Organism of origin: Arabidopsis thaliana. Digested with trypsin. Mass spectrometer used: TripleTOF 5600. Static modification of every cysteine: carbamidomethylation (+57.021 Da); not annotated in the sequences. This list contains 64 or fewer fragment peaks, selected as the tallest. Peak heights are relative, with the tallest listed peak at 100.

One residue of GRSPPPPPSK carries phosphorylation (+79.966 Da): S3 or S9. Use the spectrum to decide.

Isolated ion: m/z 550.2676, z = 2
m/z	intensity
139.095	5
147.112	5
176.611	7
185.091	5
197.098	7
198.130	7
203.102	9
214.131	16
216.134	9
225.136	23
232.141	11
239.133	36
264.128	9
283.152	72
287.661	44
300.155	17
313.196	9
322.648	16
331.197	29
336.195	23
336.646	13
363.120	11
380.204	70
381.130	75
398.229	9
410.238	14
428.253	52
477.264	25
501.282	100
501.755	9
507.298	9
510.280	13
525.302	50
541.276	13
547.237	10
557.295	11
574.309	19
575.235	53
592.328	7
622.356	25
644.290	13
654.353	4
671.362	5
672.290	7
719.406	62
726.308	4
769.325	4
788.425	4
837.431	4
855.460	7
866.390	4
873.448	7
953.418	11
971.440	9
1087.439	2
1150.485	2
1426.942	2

Looking at b3 at 381.130, b5 at 575.235 and y7 at 719.406, the match is with S3, not with S9. The site of modification is S3; the peptide is GRS(ph)PPPPPSK.

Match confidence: confident
Annotation:
ion	m/z
y1	147.11
int(PS)	185.09
b2	214.13
y2-H2O	216.13
b5-H3PO4++	239.13
b3-H3PO4	283.15
b6-H3PO4++	287.66
y3	331.20
b6++	336.65
b3-H2O	363.12
b4-H3PO4	380.20
b3	381.13
y4-H2O	410.24
y4	428.25
b5-H3PO4	477.26
p-H3PO4++	501.28
y5-H2O	507.30
y5	525.30
a5	547.24
b6-H3PO4	574.31
b5	575.24
y6	622.36
a6	644.29
b7-H3PO4	671.36
b6	672.29
y7	719.41
b7	769.33
y8-H3PO4	788.43
b9-H3PO4	855.46
b8	866.39
b9	953.42